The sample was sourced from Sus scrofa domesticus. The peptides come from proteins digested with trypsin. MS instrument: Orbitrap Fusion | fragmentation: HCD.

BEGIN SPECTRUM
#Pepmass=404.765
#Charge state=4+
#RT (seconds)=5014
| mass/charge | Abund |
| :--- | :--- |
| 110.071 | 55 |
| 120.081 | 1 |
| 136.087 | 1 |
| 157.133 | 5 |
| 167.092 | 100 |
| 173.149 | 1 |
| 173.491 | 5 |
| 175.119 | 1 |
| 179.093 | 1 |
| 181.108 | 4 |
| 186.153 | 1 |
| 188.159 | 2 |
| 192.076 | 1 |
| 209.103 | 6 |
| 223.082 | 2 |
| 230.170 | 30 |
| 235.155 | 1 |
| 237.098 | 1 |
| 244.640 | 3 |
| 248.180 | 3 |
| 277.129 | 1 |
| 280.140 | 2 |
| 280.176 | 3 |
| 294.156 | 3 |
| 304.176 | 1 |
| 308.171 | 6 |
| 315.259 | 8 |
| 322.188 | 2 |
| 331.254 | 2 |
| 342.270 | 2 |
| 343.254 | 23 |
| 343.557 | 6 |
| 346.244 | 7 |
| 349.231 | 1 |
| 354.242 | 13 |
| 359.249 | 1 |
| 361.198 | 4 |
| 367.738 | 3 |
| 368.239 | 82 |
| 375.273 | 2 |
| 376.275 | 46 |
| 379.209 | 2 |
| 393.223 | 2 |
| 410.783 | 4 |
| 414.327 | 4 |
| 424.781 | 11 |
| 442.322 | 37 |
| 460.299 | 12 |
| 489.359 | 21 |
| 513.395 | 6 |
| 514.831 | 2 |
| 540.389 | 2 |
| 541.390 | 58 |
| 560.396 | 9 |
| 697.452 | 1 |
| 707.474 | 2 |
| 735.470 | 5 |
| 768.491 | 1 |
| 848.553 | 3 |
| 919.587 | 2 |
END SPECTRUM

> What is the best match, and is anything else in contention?
[TMT6plex]-IVVH[Carbamidomethyl]LAHALK[TMT6plex] - probable

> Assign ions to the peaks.
368.239: b4++
541.390: b3
110.071: H immonium
376.275: y1
442.322: b2
230.170: whole tag
343.254: b1
489.359: y2
460.299: b6++
424.781: b5++
560.396: y3
315.259: a1
308.171: int. H[Carbamidomethyl]L
513.395: a3
209.103: int. AH
735.470: b4
181.108: int. AH-CO
414.327: a2
848.553: b5
294.156: int. VH[Carbamidomethyl]
280.176: int. H[Carbamidomethyl]L-CO
919.587: b6
707.474: a4
280.140: int. AHA
322.188: int. LAH
379.209: int. H[Carbamidomethyl]LA
393.223: int. VVH[Carbamidomethyl]
359.249: y1-NH3
349.231: y4++
768.491: y5
697.452: y4

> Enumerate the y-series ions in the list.
y1, y2, y3, y4 and y5.

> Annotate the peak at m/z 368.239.
It is b4++ at m/z 368.239: the first 4 residues (IVVH), charge 2+.